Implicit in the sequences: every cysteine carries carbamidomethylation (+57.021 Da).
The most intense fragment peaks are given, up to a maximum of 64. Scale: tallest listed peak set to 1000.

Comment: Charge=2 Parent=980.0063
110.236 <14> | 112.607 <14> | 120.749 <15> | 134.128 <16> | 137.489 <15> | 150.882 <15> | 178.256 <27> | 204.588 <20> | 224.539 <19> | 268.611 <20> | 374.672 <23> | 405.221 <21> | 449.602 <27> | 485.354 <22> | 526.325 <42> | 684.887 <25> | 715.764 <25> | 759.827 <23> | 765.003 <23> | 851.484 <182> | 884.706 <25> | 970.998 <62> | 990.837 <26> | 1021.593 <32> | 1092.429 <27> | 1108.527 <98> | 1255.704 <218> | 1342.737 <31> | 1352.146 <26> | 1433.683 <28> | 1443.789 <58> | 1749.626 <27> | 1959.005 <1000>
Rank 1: GTEDITSPHGIPLDLLDR[Label:13C(6)15N(4)]
Probability correct: 0.90
Modified residues: a heavy SILAC label on R18
Elemental formula: C78[13C]6H137N19[15N]4O30
Calculated mass: 1957.9984 Da
Precursor mass error: -0.2 ppm
Backbone bonds with an ion: 6 of 17
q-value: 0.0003
Measured neutral mass: 1957.998 Da
Fragment annotation:
* 526.325 = y4+
* 851.484 = y7+
* 970.998 = precursor-H2O++
* 1021.593 = y9+
* 1108.527 = b11+
* 1255.704 = y11+
* 1342.737 = y12+
* 1433.683 = b14+
* 1443.789 = y13+
* 1959.005 = precursor+

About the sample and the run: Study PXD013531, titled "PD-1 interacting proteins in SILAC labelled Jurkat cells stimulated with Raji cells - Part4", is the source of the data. Taxon: Homo sapiens. Recorded for this sample: strain: Jurkat T cells with heavy-labelled Raji B cells; material: PD-1-OST affinity-purified complexes from cell lysate; extract: Strep-Tactin affinity purification. Digestion was done with trypsin. MS used: Orbitrap Fusion Lumos. Peaks come from MaxQuant's processed lists, in which most multiply charged fragments are given as 1+.